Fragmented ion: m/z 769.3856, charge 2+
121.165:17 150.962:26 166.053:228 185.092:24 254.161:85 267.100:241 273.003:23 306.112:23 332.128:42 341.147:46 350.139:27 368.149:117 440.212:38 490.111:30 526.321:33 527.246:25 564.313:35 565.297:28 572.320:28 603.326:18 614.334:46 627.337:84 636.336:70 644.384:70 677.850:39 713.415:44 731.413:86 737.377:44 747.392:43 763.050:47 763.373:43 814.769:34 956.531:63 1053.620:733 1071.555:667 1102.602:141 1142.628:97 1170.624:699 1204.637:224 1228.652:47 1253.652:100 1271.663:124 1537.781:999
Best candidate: RPKYVSPQDVTTM[Oxidation] (99%)
Modifications: oxidation on M13
Precursor mass error: -2.6 ppm
Cleavages seen: 8 of 12
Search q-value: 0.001
Precursor neutral mass: 1536.757 Da
Identified fragments: y1 = 166.053 | int. SP = 185.092 | b2 = 254.161 | y2 = 267.100 | int. PQD = 341.147 | y3-H2O = 350.139 | y3 = 368.149 | int. PQDV = 440.212 | b11-H2O++ = 627.337 | b11++ = 636.336 | b5 = 644.384 | b12-H2O++ = 677.850 | b6-H2O = 713.415 | b6 = 731.413 | b8 = 956.531 | b9 = 1071.555 | a10 = 1142.628 | b10 = 1170.624 | b11-H2O = 1253.652 | b11 = 1271.663

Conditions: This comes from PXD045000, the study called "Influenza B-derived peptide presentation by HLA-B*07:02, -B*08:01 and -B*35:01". Sample: Homo sapiens. Conditions of this sample: strain: C1R.B*07:02; material: B-lymphoblastoid cells; genotype: transfected with HLA-B*07:02; treatment: uninfected; extract: HLA class I peptides immunopurified with W6/32 antibody; fraction: pool 3. Protease digestion: not performed. These spectra were measured on Q Exactive.